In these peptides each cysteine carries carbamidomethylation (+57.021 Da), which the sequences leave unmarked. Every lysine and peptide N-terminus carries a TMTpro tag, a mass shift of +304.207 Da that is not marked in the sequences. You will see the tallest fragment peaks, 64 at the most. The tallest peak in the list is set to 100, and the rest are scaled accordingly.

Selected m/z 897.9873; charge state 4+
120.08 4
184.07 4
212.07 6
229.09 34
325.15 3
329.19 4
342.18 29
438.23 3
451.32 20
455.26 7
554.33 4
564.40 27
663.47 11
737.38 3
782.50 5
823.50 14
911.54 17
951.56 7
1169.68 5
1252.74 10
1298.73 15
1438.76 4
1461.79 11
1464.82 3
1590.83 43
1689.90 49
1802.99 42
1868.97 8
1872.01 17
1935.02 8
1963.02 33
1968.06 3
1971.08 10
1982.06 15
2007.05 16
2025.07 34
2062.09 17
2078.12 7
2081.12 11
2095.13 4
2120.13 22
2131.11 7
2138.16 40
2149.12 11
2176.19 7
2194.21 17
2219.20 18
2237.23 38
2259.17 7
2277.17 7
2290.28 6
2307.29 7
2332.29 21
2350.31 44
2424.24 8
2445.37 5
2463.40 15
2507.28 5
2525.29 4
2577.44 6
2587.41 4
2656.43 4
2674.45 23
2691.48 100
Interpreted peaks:
451.32 y1 +K
564.40 y2 +L
663.47 y3 +V
823.50 y4 +C
951.56 y5 +Q
737.38 b4
1169.68 b5 +K
1298.73 b6 +E
1461.79 b7 +Y
1590.83 b8 +E
1689.90 b9 +V
1802.99 b10 +L
1963.02 b11 +C
2062.09 b12 +V
2149.12 b13 +S
2277.17 b14 +Q
2424.24 b15 +F
2525.29 b16 +T
2131.11 b13-H2O
2259.17 b14-H2O
2507.28 b16-H2O
1935.02 a11
120.08 imm(F)
Proposed peptide: SVMDKEYEVLCVSQFTLQCVLK (0.99)
PTMs: only the fixed ones
Molecular formula: C141[13C]21H265N31[15N]6O46S3
Calculated monoisotopic mass: 3587.9223 Da
Intensity explained: 36%
Cleavages seen: 18 of 21
Observed mass: 3587.920 Da

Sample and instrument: Sample origin: Rattus norvegicus. Sample details: material: hippocampus; time: young adult (8 weeks old at start); tmt mix: ethanol gavage and water gavage rats; fraction: 12. Digestion was done with trypsin. The instrument used was Q Exactive HF.